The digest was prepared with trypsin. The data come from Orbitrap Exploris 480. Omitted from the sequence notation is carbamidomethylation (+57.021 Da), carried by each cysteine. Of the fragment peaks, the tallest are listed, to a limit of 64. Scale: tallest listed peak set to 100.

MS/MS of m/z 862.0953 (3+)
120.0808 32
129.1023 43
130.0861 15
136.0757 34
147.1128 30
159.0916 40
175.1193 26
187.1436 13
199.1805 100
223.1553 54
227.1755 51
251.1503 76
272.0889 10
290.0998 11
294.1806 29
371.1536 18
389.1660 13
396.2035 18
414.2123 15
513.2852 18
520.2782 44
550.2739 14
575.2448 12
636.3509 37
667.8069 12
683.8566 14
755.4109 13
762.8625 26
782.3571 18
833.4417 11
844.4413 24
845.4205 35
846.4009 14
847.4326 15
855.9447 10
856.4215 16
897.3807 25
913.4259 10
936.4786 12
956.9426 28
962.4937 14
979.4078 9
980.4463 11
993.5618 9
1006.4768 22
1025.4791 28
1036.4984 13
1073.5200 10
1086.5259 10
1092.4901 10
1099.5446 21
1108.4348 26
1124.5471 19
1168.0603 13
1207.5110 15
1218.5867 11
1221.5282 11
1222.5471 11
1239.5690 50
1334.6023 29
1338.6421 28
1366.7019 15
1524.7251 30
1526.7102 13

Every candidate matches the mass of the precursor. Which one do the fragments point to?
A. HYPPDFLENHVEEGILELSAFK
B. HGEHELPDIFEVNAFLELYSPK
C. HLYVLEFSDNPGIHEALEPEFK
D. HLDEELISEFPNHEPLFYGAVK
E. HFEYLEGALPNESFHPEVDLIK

Candidate C: HLYVLEFSDNPGIHEALEPEFK.

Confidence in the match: 0.99
Matched peaks:
  120.0808 imm F
  129.1023 y1-H2O
  130.0861 y1-NH3
  136.0757 imm Y
  147.1128 y1
  223.1553 a2
  251.1503 b2
  294.1806 y2
  396.2035 b3-H2O
  414.2123 b3
  513.2852 b4
  520.2782 y4
  550.2739 y9(2+)
  683.8566 y12(2+)
  755.4109 b6
  833.4417 y7
  856.4215 p-NH3(3+)
  962.4937 y8
  1036.4984 y18(2+)
  1086.5259 b9-H2O
  1099.5446 y9
  1218.5867 b10
  1366.7019 y12